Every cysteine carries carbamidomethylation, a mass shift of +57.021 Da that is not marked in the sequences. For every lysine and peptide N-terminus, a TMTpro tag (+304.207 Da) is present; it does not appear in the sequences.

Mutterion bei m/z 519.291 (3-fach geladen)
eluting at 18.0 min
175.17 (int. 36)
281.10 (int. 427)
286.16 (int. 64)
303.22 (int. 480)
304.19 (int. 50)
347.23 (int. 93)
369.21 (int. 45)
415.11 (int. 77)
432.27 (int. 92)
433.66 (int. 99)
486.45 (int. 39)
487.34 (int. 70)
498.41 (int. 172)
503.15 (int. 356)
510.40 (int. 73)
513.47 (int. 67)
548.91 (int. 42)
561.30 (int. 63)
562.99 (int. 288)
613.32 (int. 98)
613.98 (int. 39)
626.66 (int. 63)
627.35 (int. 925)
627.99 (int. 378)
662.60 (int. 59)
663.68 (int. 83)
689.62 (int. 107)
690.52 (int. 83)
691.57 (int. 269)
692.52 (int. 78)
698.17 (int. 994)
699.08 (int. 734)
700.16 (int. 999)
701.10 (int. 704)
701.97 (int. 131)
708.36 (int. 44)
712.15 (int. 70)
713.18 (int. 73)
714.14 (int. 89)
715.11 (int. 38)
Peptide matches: {"EKEEEQR": "70%", "KEEEQER": "25%"}
The evidence is split between these peptides.
Fragment ions under the best match: y1 (175.17); y4 2+ (281.10); y2-NH3 (286.16); y2 (303.22); y3 (432.27); b3 2+ (498.41); precursor-H2O 3+ (513.47); y4 (561.30); b4 2+ (562.99); b5 2+ (627.35); b6 2+ (691.57)

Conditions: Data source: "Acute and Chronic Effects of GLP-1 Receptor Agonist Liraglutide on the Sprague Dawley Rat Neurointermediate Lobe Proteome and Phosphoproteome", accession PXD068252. Sample: Rattus norvegicus. Sample details: material: neurointermediate lobe of pituitary; strain: Sprague Dawley; fraction: 10. The sample was digested using trypsin. Spectra were acquired by CID fragmentation; the instrument was Orbitrap Fusion Lumos. Expect fragment mass errors of up to 0.5 m/z.